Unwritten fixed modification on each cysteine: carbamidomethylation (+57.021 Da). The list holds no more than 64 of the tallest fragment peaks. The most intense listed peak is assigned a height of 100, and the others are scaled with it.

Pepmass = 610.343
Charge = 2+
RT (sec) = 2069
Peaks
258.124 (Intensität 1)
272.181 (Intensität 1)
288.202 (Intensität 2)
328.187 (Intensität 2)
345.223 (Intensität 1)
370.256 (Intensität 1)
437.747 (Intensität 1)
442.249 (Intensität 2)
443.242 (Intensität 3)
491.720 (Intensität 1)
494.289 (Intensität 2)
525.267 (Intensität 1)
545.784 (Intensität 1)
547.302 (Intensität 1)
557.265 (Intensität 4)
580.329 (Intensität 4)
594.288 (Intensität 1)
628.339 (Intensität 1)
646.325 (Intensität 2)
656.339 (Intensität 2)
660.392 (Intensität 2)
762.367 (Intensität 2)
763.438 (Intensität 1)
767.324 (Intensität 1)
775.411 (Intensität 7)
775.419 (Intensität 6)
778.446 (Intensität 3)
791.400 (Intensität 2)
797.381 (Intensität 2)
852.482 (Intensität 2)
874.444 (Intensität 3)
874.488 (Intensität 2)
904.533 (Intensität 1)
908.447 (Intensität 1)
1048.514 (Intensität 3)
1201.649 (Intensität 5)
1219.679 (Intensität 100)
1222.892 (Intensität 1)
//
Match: RGIDDVYLLR, probability 90%
PTMs: none
Chemical formula: C54H90N16O16
Intensity explained: 63%
Bond coverage: 4 of 9
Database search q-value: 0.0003
Order not shown by the fragments: R1-D4, Y7-L8, L9-R10
Fragment annotation: y2 = 288.202 | y6 = 778.446 | b4 = 442.249 | b5 = 557.265 | b6 = 656.339 | a6 = 628.339 | precursor = 1219.679

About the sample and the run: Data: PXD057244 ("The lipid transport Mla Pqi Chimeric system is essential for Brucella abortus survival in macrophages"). Taxonomy: Brucella abortus. Recorded for this sample: material: cell lysate; extract: Strep-tag affinity pull-down of MpcA (MagStrep XT beads). Cleaved with trypsin. The data come from timsTOF Pro.